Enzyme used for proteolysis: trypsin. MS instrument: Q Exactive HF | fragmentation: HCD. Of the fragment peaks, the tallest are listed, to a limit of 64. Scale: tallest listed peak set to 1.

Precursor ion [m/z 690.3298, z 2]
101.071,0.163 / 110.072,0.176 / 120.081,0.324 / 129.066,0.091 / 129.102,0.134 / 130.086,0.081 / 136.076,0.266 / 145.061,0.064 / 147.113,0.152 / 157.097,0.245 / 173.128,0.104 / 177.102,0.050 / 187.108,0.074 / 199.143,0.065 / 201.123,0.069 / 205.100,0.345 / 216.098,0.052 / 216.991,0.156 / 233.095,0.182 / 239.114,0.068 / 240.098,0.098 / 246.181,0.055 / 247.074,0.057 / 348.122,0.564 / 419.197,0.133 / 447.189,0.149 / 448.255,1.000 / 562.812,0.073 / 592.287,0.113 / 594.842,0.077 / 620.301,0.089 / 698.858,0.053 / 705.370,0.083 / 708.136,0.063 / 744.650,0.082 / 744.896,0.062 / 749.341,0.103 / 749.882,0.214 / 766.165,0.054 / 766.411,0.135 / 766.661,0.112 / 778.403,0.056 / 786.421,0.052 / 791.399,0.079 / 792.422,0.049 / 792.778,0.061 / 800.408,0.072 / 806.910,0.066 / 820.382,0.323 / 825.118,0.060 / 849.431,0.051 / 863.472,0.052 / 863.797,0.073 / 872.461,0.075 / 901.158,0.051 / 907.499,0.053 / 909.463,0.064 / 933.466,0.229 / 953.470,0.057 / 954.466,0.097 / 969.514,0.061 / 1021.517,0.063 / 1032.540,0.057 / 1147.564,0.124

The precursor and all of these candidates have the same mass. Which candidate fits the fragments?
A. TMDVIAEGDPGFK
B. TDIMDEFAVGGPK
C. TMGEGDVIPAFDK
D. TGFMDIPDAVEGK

A, namely TMDVIAEGDPGFK.

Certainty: 99%
Annotation: 147.113 is y1; 448.255 is y4; 620.301 is y6; 749.341 is y7; 820.382 is y8; 933.466 is y9; 1032.540 is y10; 1147.564 is y11; 233.095 is b2; 348.122 is b3; 447.189 is b4; 129.102 is y1-H2O; 130.086 is y1-NH3; 205.100 is a2; 419.197 is a4; 247.074 is int. MD; 120.081 is immonium F